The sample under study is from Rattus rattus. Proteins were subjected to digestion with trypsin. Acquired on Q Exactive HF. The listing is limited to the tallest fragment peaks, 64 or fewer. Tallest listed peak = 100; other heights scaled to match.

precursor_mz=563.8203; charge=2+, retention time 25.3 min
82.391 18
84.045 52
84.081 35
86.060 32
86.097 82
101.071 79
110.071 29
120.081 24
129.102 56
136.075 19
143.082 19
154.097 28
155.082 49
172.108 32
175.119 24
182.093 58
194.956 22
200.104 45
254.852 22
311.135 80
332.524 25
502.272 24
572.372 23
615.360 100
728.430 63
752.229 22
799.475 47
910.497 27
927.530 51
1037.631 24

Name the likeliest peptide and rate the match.
- QAQAILQQAR (99%)

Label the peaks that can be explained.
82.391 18 none
84.045 52 imm(Q-NH3)
84.081 35 none
86.060 32 none
86.097 82 imm(L/I)
101.071 79 a1
110.071 29 none
120.081 24 none
129.102 56 none
136.075 19 none
143.082 19 none
154.097 28 none
155.082 49 none
172.108 32 a2
175.119 24 y1
182.093 58 b2-H2O
194.956 22 none
200.104 45 b2
254.852 22 none
311.135 80 b3-NH3
332.524 25 none
502.272 24 y4
572.372 23 none
615.360 100 y5
728.430 63 y6
752.229 22 none
799.475 47 y7
910.497 27 y8-NH3
927.530 51 y8
1037.631 24 none

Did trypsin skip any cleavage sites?
Zero missed sites.

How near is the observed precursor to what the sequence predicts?
Computed m/z 563.8200, giving +0.5 ppm error.

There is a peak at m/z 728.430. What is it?
At m/z 728.430: y6, corresponding to the last 6 residues (ILQQAR), charge 1+.

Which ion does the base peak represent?
At m/z 615.360 the ion is y5, which denotes the last 5 residues (LQQAR), charge 1+.